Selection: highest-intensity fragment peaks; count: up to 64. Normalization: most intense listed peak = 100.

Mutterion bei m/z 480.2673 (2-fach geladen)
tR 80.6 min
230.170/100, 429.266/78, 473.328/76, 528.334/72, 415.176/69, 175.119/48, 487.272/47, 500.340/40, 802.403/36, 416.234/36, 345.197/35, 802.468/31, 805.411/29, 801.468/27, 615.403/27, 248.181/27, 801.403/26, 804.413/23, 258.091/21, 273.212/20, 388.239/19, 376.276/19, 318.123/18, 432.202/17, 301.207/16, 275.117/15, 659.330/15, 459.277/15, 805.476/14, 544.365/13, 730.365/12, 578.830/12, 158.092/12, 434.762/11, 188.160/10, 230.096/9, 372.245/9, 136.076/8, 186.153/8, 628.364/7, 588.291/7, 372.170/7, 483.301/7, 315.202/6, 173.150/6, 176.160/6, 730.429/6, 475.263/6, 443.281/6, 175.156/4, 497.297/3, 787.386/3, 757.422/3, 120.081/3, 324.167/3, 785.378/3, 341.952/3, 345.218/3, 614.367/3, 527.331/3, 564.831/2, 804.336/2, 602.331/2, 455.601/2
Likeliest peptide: [+229.1629]-AAGVPC[+57.0215]R (confidence 0.90)
Calculated monoisotopic mass: 958.5221 Da; Mass error: -2.2 ppm; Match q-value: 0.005; Precursor neutral mass: 958.520 Da; Residues the ladder does not order: P5-C6
Peak labels: y1-17 (158.092), y1 (175.119), whole tag (230.170), a1 (273.212), b1 (301.207), y2-17 (318.123), b2 (372.245), y3-17 (415.176), b3 (429.266), y3 (432.202), a4 (500.340), b4 (528.334), y5 (588.291), y6 (659.330)

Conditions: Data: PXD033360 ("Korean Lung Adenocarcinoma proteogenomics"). The origin of the sample is Homo sapiens. Conditions of this sample: material: lung tissue; clinical group: never-smoker lung adenocarcinoma without EGFR or ALK alteration; extract: tryptic peptides, high-pH reversed-phase fraction, global proteome; fraction: 9. Cleaved with trypsin. Instrument: Q Exactive; fragmentation: HCD.